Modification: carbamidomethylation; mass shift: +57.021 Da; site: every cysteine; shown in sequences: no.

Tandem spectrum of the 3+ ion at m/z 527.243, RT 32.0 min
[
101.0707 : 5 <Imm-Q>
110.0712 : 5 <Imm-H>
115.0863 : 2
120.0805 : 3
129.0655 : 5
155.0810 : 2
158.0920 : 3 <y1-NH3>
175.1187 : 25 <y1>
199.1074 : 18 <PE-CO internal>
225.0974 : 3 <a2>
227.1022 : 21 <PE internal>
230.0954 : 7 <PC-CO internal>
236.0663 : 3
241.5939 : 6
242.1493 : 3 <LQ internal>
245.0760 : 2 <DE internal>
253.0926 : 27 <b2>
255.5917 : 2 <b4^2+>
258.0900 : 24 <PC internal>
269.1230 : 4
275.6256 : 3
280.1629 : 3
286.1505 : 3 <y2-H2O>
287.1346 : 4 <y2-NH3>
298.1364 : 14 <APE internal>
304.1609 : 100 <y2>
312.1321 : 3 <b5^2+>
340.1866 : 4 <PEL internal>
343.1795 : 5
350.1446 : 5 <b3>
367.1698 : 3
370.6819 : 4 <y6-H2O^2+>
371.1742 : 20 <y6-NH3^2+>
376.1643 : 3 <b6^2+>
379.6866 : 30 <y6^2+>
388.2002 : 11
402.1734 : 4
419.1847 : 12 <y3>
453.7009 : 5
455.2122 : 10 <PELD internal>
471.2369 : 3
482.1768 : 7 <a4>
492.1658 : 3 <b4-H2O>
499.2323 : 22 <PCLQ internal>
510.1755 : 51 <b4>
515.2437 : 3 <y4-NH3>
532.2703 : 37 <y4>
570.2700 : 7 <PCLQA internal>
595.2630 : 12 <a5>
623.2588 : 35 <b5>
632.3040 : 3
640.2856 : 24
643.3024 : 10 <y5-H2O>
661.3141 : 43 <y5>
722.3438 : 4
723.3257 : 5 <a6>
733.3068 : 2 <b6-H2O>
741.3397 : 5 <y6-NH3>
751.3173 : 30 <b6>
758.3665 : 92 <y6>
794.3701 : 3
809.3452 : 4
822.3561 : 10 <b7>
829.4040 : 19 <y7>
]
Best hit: DHPCLQAPELDER
P(correct): 99%
Explained intensity: 88%

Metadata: Recorded for this sample: run type: standard. Fragmentation by HCD. Material: synthetic peptides.